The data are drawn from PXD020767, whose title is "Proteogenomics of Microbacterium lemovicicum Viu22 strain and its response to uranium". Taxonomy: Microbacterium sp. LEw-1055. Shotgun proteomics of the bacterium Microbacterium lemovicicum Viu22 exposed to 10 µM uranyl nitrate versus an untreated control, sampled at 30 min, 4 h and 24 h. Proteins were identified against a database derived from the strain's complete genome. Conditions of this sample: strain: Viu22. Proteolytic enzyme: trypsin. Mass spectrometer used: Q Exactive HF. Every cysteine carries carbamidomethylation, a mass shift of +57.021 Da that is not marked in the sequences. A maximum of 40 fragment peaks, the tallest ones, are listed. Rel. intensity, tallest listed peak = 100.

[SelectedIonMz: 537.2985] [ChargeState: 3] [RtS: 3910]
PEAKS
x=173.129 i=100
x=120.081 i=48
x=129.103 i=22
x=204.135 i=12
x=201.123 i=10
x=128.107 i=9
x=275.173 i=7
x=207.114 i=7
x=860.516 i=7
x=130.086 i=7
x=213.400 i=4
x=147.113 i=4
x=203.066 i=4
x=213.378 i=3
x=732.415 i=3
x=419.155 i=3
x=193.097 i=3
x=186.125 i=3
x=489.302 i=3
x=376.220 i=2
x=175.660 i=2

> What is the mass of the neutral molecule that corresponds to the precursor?
1608.874 Da, the result of (m/z minus 1.00728) times 3.

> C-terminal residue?
It is lysine (K).

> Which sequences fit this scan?
SIFSDSIKDKLTAGK
Estimated confidence: near certain
Close rivals: none in contention

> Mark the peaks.
147.113 y1, 204.135 y2, 275.173 y3, 376.220 y4, 489.302 y5, 732.415 y7, 860.516 y8, 201.123 b2, 129.103 y1-H2O, 130.086 y1-NH3, 186.125 y2-H2O, 173.129 a2, 203.066 int. SD, 120.081 imm. F